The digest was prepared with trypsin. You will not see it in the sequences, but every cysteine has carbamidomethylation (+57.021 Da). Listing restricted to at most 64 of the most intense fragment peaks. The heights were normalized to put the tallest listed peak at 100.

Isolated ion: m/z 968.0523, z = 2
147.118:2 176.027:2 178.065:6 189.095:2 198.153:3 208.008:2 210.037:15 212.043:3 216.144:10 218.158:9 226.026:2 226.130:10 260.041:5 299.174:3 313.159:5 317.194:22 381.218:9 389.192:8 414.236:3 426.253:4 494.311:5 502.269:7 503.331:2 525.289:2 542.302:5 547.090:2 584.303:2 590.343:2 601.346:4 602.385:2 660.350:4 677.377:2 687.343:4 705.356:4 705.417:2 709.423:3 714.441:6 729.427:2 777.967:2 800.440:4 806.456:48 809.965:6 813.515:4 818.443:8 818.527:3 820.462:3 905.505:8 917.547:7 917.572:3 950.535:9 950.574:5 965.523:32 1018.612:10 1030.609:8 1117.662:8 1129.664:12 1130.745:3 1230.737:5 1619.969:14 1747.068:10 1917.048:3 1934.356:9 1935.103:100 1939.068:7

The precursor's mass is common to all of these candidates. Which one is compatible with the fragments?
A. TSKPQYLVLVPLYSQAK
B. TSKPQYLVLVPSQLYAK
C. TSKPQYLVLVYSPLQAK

B
Matched fragment ions of the b and y series: 17 for A, 20 for B and 17 for C.

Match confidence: confident
Identified fragments:
y1 147.118
b2 189.095
y2 218.158
b3-H2O 299.174
internal-PSQ 313.159
b3 317.194
y3 381.218
internal-PQY 389.192
b4 414.236
y4 494.311
internal-PQYL 502.269
b5-NH3 525.289
b5 542.302
internal-PQYLV 601.346
internal-PSQLYA 660.350
a6 677.377
b6-H2O 687.343
b6 705.356
y6 709.423
b14^2 777.967
b7-H2O 800.440
y7 806.456
y14^2 809.965
b7 818.443
y8 905.505
y16^2 917.547
y9 1018.612
b9 1030.609
y10 1117.662
b10 1129.664
y11 1230.737
y15 1747.068
precursor 1935.103